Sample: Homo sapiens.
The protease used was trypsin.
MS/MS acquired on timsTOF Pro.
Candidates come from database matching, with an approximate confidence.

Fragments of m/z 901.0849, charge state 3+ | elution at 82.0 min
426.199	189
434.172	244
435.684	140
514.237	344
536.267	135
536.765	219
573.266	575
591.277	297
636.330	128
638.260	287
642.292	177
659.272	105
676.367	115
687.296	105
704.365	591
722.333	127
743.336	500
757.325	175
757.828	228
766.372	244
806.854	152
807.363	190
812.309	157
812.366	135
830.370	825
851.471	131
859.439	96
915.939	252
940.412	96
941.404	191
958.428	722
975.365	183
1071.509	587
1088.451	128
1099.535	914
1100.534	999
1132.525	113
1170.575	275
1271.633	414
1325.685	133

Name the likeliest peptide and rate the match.
SAM(+15.99)GAGFC(+71.04)YINDLTVIQSTQGM(+15.99)YK
Confidence: 0.99
Close rivals: nothing close

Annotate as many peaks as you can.
b5 = 434.172 | y4 = 514.237 | y9^2 = 536.267 | y11^2 = 636.330 | b7 = 638.260 | y5 = 642.292 | y6 = 743.336 | y7-CH4SO = 766.372 | b8 = 812.309 | y7-H2O = 812.366 | y7 = 830.370 | y8-H2O = 940.412 | y8-NH3 = 941.404 | y8 = 958.428 | b9 = 975.365 | y9 = 1071.509 | b10 = 1088.451 | y10 = 1170.575 | y11 = 1271.633

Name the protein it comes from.
Glucose 1,6-bisphosphate synthase (PGM2L1, Q6PCE3), residues 74 to 97.

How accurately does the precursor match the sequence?
Computed m/z 901.0817, giving +3.5 ppm error.